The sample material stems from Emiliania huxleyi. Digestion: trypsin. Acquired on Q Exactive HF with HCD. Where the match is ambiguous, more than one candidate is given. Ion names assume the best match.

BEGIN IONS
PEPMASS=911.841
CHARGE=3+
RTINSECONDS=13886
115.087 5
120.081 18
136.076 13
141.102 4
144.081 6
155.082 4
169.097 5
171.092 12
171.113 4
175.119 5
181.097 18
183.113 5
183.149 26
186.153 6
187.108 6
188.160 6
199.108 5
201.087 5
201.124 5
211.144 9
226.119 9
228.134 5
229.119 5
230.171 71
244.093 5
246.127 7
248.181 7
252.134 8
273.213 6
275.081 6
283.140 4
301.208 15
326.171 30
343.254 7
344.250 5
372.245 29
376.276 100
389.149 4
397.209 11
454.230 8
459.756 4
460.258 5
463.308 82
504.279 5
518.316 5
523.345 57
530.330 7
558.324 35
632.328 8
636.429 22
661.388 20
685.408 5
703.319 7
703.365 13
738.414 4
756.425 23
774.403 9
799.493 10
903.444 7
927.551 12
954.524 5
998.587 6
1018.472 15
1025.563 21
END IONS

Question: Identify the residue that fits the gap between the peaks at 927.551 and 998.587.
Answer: The peaks are 71.036 apart, matching alanine (A) with residue mass 71.037.

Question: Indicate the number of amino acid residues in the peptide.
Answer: Length: 23 residues.

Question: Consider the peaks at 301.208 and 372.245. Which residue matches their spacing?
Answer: Subtraction gives 71.037, which matches the residue mass of alanine (A) (71.037).

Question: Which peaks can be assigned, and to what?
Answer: {"376.276": "y1", "523.345": "y2", "636.429": "y3", "799.493": "y4", "927.551": "y6", "998.587": "y7", "301.208": "b1", "372.245": "b2", "558.324": "b3", "756.425": "b5", "954.524": "b7", "1025.563": "b8", "738.414": "b5-18", "273.213": "a1", "344.250": "a2", "530.330": "a3", "141.102": "internal-AP-28", "169.097": "internal-AP", "171.113": "internal-PT-28", "181.097": "internal-PT-18", "183.149": "internal-PI-28", "187.108": "internal-VS", "199.108": "internal-PT", "201.124": "internal-ID-28", "211.144": "internal-PI", "228.134": "internal-AGV", "229.119": "internal-ID", "244.093": "internal-DAG", "326.171": "internal-PID", "397.209": "internal-PTPT", "454.230": "internal-PIDAG", "120.081": "immonium F", "136.076": "immonium Y", "230.171": "tag ion"}

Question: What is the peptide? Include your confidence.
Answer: [+229.1629]-AAWPTPTAPIDAGVSAAGAYLFK[+229.1629] (99%)